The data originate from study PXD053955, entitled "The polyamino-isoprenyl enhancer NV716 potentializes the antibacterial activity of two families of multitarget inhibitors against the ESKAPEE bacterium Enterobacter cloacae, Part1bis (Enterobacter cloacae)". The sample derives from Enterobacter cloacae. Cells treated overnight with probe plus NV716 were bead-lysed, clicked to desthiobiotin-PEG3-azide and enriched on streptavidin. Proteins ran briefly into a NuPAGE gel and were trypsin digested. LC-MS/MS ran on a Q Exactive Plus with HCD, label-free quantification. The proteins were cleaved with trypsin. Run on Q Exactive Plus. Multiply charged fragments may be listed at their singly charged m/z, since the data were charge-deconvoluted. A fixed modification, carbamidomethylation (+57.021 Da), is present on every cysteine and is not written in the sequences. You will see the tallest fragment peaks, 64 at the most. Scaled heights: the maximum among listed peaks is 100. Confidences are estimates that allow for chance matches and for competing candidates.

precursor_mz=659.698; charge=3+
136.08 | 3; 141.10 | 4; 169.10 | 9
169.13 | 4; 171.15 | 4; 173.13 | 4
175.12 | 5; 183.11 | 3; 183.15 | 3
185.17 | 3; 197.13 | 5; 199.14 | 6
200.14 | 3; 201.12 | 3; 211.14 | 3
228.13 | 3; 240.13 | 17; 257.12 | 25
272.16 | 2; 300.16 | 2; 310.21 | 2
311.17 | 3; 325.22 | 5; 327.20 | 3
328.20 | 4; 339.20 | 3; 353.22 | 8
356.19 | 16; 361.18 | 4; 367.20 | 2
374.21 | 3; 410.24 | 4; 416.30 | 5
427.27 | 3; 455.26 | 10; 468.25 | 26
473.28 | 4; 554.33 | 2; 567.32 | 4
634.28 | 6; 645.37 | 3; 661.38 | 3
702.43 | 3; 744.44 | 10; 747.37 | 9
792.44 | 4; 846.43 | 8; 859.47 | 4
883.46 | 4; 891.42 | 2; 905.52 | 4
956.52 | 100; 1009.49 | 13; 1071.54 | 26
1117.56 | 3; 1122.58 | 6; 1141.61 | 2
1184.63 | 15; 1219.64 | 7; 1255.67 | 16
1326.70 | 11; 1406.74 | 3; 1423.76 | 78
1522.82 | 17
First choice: GAQVVVPAALDPDVNDKIR [99%]
Mods: none
Calculated mass: 1976.0691 Da
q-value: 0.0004
Stretches of unproven order: G1-Q3, N15-D16, K17-I18
Peak identities:
mz,ion
175.12,y1
416.30,y3
645.37,y5
744.44,y6
859.47,y7
956.52,y8
1071.54,y9
1184.63,y10
1255.67,y11
1326.70,y12
1423.76,y13
1522.82,y14
257.12,b3
356.19,b4
455.26,b5
554.33,b6
200.14,y3-NH3 2+
1406.74,y13-NH3
328.20,a4
427.27,a5
141.10,internal PA-CO
169.10,internal PA
169.13,internal VP-CO
171.15,internal VV-CO
197.13,internal VP
199.14,internal VV
228.13,internal QV
240.13,internal PAA
300.16,internal ALD
327.20,internal QVV
339.20,internal VPAA
353.22,internal PAAL
468.25,internal PAALD